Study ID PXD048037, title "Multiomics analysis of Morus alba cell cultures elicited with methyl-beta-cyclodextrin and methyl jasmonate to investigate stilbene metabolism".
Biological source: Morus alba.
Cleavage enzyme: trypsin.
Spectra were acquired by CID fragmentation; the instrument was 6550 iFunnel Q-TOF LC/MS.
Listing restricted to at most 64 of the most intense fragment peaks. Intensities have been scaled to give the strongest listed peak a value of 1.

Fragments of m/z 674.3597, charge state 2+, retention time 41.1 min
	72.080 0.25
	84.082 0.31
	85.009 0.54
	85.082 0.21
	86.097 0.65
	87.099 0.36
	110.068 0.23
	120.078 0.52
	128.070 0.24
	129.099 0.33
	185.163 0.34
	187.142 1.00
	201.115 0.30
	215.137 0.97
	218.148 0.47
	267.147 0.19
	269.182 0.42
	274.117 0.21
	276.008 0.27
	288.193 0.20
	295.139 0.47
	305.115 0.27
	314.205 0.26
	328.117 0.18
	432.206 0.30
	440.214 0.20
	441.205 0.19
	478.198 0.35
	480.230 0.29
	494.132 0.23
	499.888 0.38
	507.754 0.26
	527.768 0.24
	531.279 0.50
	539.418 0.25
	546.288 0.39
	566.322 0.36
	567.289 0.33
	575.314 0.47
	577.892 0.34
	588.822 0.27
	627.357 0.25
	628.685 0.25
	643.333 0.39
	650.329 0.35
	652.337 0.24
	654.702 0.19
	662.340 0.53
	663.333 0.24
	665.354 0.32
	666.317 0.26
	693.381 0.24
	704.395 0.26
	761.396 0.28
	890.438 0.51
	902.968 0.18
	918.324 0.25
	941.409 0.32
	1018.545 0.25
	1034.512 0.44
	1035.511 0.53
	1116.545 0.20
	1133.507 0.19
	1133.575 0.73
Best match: TIVSNESSEIIR
Probability: 0.90
Lower-ranked matches: -
Explained intensity: 27%
Cleavages seen: 3 of 11
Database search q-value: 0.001
Measured neutral mass: 1346.705 Da
Order not shown by the fragments: T1-I2, S4-E6, S7-R12
Fragment ions:
704.40,y6
1034.51,y9
1133.58,y10
567.29,y10(2+)
215.14,b2
314.21,b3
1116.55,y10-17
187.14,a2
665.35,prec-18(2+)
72.08,imm(V)
86.10,imm(L/I)
1035.51,y9 M+1